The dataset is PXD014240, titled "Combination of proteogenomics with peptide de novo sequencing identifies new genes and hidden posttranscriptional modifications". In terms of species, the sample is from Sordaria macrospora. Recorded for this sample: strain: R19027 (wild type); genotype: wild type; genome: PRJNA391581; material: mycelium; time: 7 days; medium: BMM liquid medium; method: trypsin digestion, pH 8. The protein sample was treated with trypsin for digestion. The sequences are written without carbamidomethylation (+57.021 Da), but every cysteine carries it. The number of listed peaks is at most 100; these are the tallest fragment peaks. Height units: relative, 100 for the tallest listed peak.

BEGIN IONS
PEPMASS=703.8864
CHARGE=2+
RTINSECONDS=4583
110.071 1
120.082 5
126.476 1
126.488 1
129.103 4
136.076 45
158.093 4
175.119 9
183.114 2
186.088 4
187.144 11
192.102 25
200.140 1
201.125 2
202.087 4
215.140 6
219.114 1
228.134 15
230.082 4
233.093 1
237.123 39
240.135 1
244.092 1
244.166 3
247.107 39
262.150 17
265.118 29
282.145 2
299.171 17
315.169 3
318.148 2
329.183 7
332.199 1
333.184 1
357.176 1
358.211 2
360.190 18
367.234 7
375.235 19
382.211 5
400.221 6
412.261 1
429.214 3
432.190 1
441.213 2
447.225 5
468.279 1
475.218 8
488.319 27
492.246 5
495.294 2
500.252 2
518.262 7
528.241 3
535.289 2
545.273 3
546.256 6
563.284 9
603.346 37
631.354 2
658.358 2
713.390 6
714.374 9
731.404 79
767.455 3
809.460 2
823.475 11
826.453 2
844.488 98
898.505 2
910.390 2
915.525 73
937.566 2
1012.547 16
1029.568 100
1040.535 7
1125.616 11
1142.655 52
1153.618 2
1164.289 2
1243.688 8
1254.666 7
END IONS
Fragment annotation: 136.076: Imm-Y; 158.093: y1-NH3; 175.119: y1; 183.114: int. LS-H2O; 186.088: int. NA; 187.144: int. TL-CO; 200.140: int. LN-CO; 201.125: int. LS; 215.140: int. TL; 228.134: int. LN; 237.123: a2; 244.092: int. QD; 247.107: b2-H2O; 262.150: y2; 265.118: b2; 299.171: int. LNA; 329.183: int. TLN; 357.176: int. LQD; 358.211: y3-NH3; 360.190: b3-H2O; 375.235: y3; 400.221: int. TLNA; 475.218: b4-NH3; 488.319: y4; 492.246: b4; 535.289: a5; 545.273: b5-H2O; 546.256: b5-NH3; 563.284: b5; 603.346: y5; 658.358: b6-H2O; 713.390: y6-H2O; 714.374: y6-NH3; 731.404: y6; 844.488: y7; 898.505: y8-NH3; 915.525: y8; 1012.547: y9-NH3; 1029.568: y9; 1125.616: y10-NH3; 1142.655: y10
Peptide call: YTLNALQDILSR
Confidence: 99%
Calculated monoisotopic mass: 1405.7565 Da
Precursor mass error: +1.2 ppm
Backbone bonds with an ion: 10 of 11
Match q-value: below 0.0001
Protein match: MMS19 nucleotide excision repair protein (SMACR_00240, A0A8S9A410)
Measured neutral mass: 1405.758 Da
Order taken from the database: Y1-T2